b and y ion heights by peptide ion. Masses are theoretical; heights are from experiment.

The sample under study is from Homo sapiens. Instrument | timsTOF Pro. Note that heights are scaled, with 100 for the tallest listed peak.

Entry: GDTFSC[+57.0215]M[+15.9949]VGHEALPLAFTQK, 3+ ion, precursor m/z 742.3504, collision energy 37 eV
• 274.103 100 [b3]
• 376.219 63 [y3]
• 508.204 21 [b5]
• 523.287 47 [y4]
• 554.713 44 [b10(2+)]
• 594.325 28 [y5]
• 656.356 41 [y12(2+)]
• 705.891 65 [y13(2+)]
• 707.409 35 [y6]
• 804.461 61 [y7]
• 859.424 30 [y15(2+)]
• 902.940 35 [y16(2+)]
• 917.545 28 [y8]
• 976.474 35 [y17(2+)]
• 988.583 14 [y9]
• 1117.625 4 [y10]
• 1308.498 28 [b12]

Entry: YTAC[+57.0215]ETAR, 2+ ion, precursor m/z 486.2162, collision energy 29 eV
• 347.204 100 [y3]
• 476.246 41 [y4]
• 636.277 86 [y5]
• 707.314 78 [y6]
• 808.362 32 [y7]

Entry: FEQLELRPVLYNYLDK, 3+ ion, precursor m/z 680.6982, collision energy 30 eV
• 277.118 100 [b2]
• 375.224 23 [y3]
• 405.177 53 [b3]
• 697.396 67 [y11(2+)]
• 761.917 63 [y12(2+)]
• 815.393 56 [y6]
• 818.459 69 [y13(2+)]
• 882.488 79 [y14(2+)]
• 947.009 92 [y15(2+)]
• 947.491 57 [b15(2+)]

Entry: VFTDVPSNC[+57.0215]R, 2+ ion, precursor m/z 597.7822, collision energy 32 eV
• 449.193 41 [y3]
• 463.219 52 [b4]
• 536.225 23 [y4]
• 562.287 34 [b5]
• 633.277 100 [y5]
• 732.346 56 [y6]
• 847.373 48 [y7]
• 948.420 57 [y8]
• 1095.489 10 [y9]

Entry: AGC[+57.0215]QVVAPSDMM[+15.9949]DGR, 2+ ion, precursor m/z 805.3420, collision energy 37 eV
• 417.155 51 [b4]
• 494.203 100 [y4]
• 516.224 63 [b5]
• 615.292 56 [b6]
• 625.243 76 [y5]
• 686.329 59 [b7]
• 924.355 46 [y8]
• 995.392 49 [y9]
• 1094.460 70 [y10]
• 1193.529 48 [y11]

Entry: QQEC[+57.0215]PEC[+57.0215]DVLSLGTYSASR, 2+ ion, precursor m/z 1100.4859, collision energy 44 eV
• 420.220 68 [y4]
• 546.198 100 [b4]
• 583.283 67 [y5]
• 684.331 71 [y6]
• 741.353 76 [y7]
• 772.293 55 [b6]
• 941.469 45 [y9]
• 1047.351 91 [b8]
• 1054.553 38 [y10]
• 1146.419 54 [b9]
• 1153.621 39 [y11]
• 1268.648 28 [y12]
• 1346.535 26 [b11]

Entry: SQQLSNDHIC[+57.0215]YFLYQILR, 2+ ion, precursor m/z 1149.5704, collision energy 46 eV
• 344.156 89 [b3]
• 457.241 86 [b4]
• 692.409 100 [y5]
• 910.401 62 [b8]
• 1115.625 37 [y8]
• 1275.655 51 [y9]
• 1388.740 51 [y10]

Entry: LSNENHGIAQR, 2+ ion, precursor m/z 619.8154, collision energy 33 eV
• 374.215 26 [y3]
• 444.209 29 [b4]
• 487.299 23 [y4]
• 544.320 100 [y5]
• 558.252 9 [b5]
• 681.379 50 [y6]
• 695.311 23 [b6]
• 752.332 28 [b7]
• 795.422 8 [y7]
• 924.465 41 [y8]
• 1038.508 35 [y9]
• 1125.540 24 [y10]

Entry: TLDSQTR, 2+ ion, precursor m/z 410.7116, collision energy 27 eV
• 491.257 100 [y4]
• 545.257 69 [b5]
• 606.284 51 [y5]
• 646.304 36 [b6]
• 719.368 51 [y6]

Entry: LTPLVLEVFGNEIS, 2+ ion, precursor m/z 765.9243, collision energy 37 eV
• 425.276 44 [b4]
• 524.344 36 [b5]
• 637.428 100 [b6]
• 666.309 49 [y6]
• 765.378 33 [y7]
• 766.471 39 [b7]
• 865.539 80 [b8]
• 894.420 24 [y8]
• 1007.504 26 [y9]
• 1012.608 26 [b9]
• 1069.629 29 [b10]
• 1183.672 34 [b11]
• 1312.715 25 [b12]

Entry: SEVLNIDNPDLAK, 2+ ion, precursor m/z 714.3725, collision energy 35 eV
• 217.082 100 [b2]
• 657.357 36 [y6]
• 772.384 75 [y7]
• 885.468 65 [y8]
• 999.511 45 [y9]
• 1112.595 28 [y10]

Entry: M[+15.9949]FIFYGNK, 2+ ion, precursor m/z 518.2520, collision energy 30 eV
• 318.177 40 [y3]
• 408.195 44 [b3]
• 481.241 100 [y4]
• 628.309 66 [y5]
• 741.393 69 [y6]
• 888.461 20 [y7]

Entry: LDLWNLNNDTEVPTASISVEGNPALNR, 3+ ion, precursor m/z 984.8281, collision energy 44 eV
• 435.725 100 [y8(2+)]
• 528.282 20 [b4]
• 570.336 99 [y5]
• 642.325 59 [b5]
• 664.352 20 [y13(2+)]
• 684.379 48 [y6]
• 741.400 45 [y7]
• 755.409 35 [b6]
• 763.402 52 [y15(2+)]
• 812.936 53 [y16(2+)]
• 870.443 81 [y8]
• 877.458 38 [y17(2+)]
• 969.511 32 [y9]
• 983.495 49 [b8]
• 985.495 64 [y19(2+)]
• 1056.543 91 [y10]
• 1098.521 26 [b9]
• 1099.538 36 [y21(2+)]
• 1169.627 47 [y11]
• 1199.569 34 [b10]
• 1256.659 52 [y12]
• 1328.612 32 [b11]
• 1427.680 28 [b12]
• 1428.744 66 [y14]
• 1525.797 43 [y15]

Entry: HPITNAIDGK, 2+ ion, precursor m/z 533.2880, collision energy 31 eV
• 348.203 78 [b3]
• 617.325 82 [y6]
• 718.373 90 [y7]
• 747.415 78 [b7]
• 831.457 68 [y8]
• 862.442 100 [b8]
• 928.510 73 [y9]